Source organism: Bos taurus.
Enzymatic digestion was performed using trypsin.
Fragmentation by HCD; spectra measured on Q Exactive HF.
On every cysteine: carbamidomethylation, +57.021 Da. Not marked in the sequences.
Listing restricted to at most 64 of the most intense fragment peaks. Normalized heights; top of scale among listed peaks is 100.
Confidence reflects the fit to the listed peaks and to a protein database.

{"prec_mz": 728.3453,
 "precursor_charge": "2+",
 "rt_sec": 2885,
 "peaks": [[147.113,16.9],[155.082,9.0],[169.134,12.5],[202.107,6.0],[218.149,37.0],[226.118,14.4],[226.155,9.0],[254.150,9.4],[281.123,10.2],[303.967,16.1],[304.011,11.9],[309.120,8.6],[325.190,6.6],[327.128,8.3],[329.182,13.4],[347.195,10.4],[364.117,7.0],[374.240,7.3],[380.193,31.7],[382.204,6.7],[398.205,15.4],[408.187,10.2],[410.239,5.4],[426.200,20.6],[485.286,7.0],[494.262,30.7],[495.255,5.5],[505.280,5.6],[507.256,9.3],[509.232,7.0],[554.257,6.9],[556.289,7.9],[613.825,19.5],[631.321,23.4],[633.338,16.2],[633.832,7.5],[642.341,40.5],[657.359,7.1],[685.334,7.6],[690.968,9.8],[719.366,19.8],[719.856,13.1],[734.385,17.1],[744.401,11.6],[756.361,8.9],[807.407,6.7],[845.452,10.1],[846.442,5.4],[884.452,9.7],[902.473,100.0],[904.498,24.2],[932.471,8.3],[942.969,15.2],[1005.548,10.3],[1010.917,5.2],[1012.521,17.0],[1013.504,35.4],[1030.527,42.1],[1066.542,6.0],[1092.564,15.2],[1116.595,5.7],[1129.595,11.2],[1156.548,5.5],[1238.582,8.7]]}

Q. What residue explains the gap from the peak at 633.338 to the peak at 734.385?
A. Between the peaks lies a gap of 101.047, matching threonine (T), for which the residue mass is 101.048.

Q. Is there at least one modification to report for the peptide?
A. Yes (oxidation on M3).

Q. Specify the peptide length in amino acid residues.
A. It has 15 residues.

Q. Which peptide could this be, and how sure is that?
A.
1) DTM[Oxidation]STGLTGAMGVAK (0.99)

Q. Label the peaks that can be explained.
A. 147.113 y1, 218.149 y2, 329.182 int GLTG, 364.117 b3, 374.240 y4, 494.262 y11-18(2+), 505.280 y5, 633.338 y7, 734.385 y8, 904.498 y10, 1005.548 y11, 1092.564 y12
Likely interfering peptide: GDGPVQGTIHFEAK (2+, m/z 728.37): 327.128 b4, 347.195 y3, 426.200 b5, 554.257 b6, 631.321 y5, 744.401 y6, 845.452 y7, 902.473 y8, 1030.527 y9, 1129.595 y10, 1238.582 b12